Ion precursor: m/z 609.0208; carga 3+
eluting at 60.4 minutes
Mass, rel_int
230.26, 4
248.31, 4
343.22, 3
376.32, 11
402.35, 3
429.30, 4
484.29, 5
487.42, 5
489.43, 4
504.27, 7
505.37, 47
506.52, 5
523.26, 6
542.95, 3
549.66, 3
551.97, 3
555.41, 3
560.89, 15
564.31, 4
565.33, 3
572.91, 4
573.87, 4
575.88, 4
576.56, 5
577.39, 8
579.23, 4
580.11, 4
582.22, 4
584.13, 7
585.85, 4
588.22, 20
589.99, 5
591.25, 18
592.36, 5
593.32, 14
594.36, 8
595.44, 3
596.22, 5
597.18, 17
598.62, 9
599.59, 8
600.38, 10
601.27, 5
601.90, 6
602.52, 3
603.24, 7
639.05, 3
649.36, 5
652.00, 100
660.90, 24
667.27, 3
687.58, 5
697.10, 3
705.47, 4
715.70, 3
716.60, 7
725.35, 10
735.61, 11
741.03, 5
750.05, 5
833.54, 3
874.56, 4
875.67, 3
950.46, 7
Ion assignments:
b1: 343.22
y1: 376.32
y2: 505.37
y2 isotope: 506.52
b8 2+: 560.89
b10-H2O 2+: 652.00
b10 2+ or y9-H2O 2+: 660.90
y4: 705.47
b11 2+: 725.35
b7: 950.46
Match: [TMT6plex]-IGSNYSVK[Acetyl]TVEK[TMT6plex]
Confidence: near certain
Modifications: a TMT 6/10/11-plex tag on the N-terminus, acetylation on K8 and a TMT 6/10/11-plex tag on K12 | Molecular formula: C76[13C]8H139N17[15N]2O25 | Monoisotopic mass: 1824.0399 Da | Error: +0.4 ppm | Share of listed intensity explained: 42% | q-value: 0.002 | From protein: Sulfide:quinone oxidoreductase, mitochondrial (SQOR, Q9Y6N5) | Protein's organism: Homo sapiens | Precursor neutral mass: 1824.041 Da

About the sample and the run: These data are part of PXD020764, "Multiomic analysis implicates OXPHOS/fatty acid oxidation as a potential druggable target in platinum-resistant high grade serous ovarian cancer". Taxonomy: Homo sapiens. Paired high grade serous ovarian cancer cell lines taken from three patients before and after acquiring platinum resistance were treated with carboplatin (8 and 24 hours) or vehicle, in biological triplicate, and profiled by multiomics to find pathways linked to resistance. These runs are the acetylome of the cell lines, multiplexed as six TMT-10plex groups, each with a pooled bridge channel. The sample: material: cells; health: high grade serous ovarian cancer; extract: acetyl-lysine peptide enrichment (acetylome); multiplexed conditions: cell line pairs (platinum-sensitive and resistant), carboplatin 8 h, 24 h or vehicle, plus bridge channel. The proteins were cleaved with trypsin. Which instrument and fragmentation? Orbitrap Fusion and CID. The fragment scans are low resolution (about ±0.5 m/z).